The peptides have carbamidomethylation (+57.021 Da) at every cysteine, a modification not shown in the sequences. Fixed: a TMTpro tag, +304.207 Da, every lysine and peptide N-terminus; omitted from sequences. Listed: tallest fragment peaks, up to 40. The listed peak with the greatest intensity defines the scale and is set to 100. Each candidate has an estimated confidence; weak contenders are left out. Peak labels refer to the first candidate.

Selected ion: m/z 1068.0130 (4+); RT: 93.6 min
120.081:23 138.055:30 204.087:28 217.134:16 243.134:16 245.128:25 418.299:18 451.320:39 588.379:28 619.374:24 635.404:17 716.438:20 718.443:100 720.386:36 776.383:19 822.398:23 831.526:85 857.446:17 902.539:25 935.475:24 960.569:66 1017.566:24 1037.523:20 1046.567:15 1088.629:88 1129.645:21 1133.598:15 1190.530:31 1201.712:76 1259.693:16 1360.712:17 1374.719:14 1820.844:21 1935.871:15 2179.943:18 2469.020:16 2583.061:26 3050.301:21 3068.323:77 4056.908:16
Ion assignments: 451.320 [y1]; 588.379 [y2]; 716.438 [y3]; 902.539 [y5]; 1017.566 [y6]; 1259.693 [y8]; 1374.719 [y9]; 1820.844 [y13]; 1935.871 [y14]; 2179.943 [y16]; 2469.020 [y18]; 2583.061 [y19]; 3068.323 [y23]; 418.299 [b1]; 619.374 [b4]; 718.443 [b5]; 831.526 [b6]; 960.569 [b7]; 1088.629 [b8]; 1201.712 [b9]; 3050.301 [y23-H2O]; 217.134 [internal PF-CO]; 243.134 [internal LE]; 245.128 [internal PF]; 120.081 [imm. F]
Potential peptides:
  LGGSVLEQIPFLQNCEDEDSDEDDELDSVQHK (prob. 0.99)
Mass error: +0.7 ppm
Matched intensity: 73%
Bonds covered: 19 of 31
Precursor neutral mass: 4268.023 Da
Order not shown by the fragments: G2-S4, P10-Q13, C15-E16, D17-E18, S20-D23, E25-L26, S28-V29

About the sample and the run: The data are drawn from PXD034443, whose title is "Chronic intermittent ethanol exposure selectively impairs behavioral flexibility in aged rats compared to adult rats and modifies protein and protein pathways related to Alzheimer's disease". The specimen is from Rattus norvegicus. Recorded for this sample: material: hippocampus; time: young adult (8 weeks old at start); tmt mix: ethanol gavage and water gavage rats; fraction: 23. Enzyme used for proteolysis: trypsin. Spectra were acquired on Q Exactive HF.